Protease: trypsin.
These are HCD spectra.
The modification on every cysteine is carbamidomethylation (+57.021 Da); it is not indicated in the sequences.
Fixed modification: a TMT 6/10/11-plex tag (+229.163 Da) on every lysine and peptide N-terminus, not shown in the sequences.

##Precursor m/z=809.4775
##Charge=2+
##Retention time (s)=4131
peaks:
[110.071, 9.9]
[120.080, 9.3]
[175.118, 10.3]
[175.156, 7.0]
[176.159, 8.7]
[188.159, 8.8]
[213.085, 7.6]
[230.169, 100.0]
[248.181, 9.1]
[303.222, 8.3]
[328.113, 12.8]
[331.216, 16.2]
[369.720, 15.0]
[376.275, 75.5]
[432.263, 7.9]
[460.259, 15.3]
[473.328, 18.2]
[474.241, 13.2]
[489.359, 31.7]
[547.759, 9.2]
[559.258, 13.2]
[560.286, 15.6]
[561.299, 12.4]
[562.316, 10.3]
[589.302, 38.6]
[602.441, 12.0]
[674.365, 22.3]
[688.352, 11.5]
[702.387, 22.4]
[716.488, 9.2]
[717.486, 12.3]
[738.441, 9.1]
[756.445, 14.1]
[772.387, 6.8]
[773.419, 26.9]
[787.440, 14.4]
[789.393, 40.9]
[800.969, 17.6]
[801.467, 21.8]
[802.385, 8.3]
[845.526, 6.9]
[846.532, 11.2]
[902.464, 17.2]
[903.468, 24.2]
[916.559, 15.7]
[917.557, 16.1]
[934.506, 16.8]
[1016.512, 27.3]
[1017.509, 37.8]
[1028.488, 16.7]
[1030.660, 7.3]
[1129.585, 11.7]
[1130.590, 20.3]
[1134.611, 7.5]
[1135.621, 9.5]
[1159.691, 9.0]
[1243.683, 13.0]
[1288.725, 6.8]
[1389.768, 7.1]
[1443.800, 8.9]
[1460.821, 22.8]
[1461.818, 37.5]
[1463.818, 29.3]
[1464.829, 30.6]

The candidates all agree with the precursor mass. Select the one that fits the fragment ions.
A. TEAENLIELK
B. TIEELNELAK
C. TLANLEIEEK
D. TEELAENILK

Answer: D

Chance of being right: 99%
Annotation:
ion	m/z
cleaved tag	230.169
a1	303.222
b1	331.216
y1	376.275
a2	432.263
b2	460.259
y2	489.359
b3	589.302
y3	602.441
b4	702.387
y4	716.488
b5	773.419
parent-17^2	800.969
parent-17^2 13C	801.467
y5	845.526
b6	902.464
y6	916.559
y6 13C	917.557
b7	1016.512
b8	1129.585